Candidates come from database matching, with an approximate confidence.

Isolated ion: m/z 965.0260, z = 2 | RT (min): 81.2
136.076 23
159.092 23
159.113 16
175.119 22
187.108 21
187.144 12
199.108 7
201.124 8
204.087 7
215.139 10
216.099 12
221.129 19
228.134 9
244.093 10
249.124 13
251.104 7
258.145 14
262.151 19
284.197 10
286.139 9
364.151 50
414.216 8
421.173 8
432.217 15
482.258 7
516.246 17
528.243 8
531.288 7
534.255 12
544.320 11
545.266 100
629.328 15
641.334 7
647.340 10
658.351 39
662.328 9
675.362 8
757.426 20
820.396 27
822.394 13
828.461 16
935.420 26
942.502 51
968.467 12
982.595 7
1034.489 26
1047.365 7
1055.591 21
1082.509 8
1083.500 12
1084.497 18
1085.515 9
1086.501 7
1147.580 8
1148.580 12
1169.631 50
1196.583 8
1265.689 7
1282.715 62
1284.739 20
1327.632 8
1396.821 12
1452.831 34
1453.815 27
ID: TFDIGILNINAVLPGESR
Reliability: 99%
Mods: none; Monoisotopic mass: 1928.0367 Da; Mass error: +0.4 ppm; Order not shown by the fragments: T1-F2, P14-E16
Peak identities: y1+ = 175.119 | a2+ = 221.129 | int(LN) = 228.134 | b2+ = 249.124 | y2+ = 262.151 | int(IGI) = 284.197 | int(DIG) = 286.139 | b3+ = 364.151 | b5-H2O+ = 516.246 | y5-NH3+ = 528.243 | b5+ = 534.255 | y5+ = 545.266 | b6-H2O+ = 629.328 | b6+ = 647.340 | y6+ = 658.351 | y7+ = 757.426 | y8+ = 828.461 | y9+ = 942.502 | y10+ = 1055.591 | y11+ = 1169.631 | y12-NH3+ = 1265.689 | y12+ = 1282.715 | y14+ = 1452.831

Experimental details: Digested with trypsin. Frag. method: HCD.